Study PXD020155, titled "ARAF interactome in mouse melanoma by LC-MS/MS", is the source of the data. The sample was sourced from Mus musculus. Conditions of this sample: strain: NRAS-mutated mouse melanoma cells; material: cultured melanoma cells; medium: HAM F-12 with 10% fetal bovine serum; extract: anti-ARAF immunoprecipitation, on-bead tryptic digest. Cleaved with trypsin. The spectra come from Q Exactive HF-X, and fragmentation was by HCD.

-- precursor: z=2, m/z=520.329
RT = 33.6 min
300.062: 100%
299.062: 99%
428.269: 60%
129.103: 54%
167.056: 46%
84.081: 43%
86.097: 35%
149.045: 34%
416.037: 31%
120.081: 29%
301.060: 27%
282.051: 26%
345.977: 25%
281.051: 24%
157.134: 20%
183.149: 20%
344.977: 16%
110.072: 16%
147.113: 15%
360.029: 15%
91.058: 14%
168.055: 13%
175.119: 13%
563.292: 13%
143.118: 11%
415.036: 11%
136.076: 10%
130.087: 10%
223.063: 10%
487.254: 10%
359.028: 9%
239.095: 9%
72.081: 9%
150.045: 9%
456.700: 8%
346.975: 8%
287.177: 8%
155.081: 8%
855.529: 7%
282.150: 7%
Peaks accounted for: y1 +K (147.11) | y8 (855.53) | y8++ (428.27) | y1-H2O (129.10) | y1-NH3 (130.09) | a2 (157.13) | imm(V) (72.08) | imm(K-NH3) (84.08) | imm(L/I) (86.10)
Likeliest peptide: AIPGVVEKVK, 60%